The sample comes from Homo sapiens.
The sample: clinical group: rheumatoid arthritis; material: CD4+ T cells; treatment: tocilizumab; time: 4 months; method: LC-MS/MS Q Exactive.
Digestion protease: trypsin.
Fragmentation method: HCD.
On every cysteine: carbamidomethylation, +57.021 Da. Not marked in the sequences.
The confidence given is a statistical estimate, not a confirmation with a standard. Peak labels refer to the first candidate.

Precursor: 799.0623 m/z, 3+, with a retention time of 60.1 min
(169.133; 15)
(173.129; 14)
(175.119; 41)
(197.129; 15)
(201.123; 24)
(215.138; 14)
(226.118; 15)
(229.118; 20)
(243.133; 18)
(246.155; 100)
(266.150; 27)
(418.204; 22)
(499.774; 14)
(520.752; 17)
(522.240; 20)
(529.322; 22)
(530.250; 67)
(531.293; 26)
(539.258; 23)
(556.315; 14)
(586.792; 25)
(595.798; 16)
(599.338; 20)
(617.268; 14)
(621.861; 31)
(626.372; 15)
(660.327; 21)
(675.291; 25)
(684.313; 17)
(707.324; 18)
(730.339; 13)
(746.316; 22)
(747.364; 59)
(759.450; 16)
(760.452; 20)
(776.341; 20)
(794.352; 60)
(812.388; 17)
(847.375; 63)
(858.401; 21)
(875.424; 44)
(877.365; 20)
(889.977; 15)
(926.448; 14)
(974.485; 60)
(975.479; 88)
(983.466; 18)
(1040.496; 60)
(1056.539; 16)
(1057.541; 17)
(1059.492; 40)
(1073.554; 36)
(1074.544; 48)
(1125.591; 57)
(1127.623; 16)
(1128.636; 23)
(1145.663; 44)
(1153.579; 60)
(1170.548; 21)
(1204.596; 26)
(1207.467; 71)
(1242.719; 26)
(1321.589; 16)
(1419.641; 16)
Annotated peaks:
- y1 +R, 175.119
- y2 +A, 246.155
- y4 +GD, 418.204
- y5 +I, 531.293
- y5^2, 266.150
- y6 +E, 660.327
- y7 +S, 747.364
- y8 +Q, 875.424
- y9 +V, 974.485
- y10 +V, 1073.554
- y11 +M, 1204.596
- b5, 522.240
- b7 +AN, 707.324
- b8 +S, 794.352
- b11^2 +PVS, 539.258
- b12^2 +I, 595.798
- y7-17, 730.339
- y8-17, 858.401
- y10-17, 1056.539
- b8-18, 776.341
- b11-18, 1059.492
- b11-18^2, 530.250
- b12-18^2, 586.792
- int PV-28, 169.133
- int SI-28, 173.129
- int PV, 197.129
- int SI, 201.123
- int EI-28, 215.138
- int EI, 243.133
- y10-17+i, 1057.541
Possible identities:
1) NGNHVANSPVSIMVVQSEIGDAR as its M+1 isotope	0.90
Formula: C99H164N32O35S
Explained intensity: 49%
Neutral mass: 2394.165 Da (M+1 peak)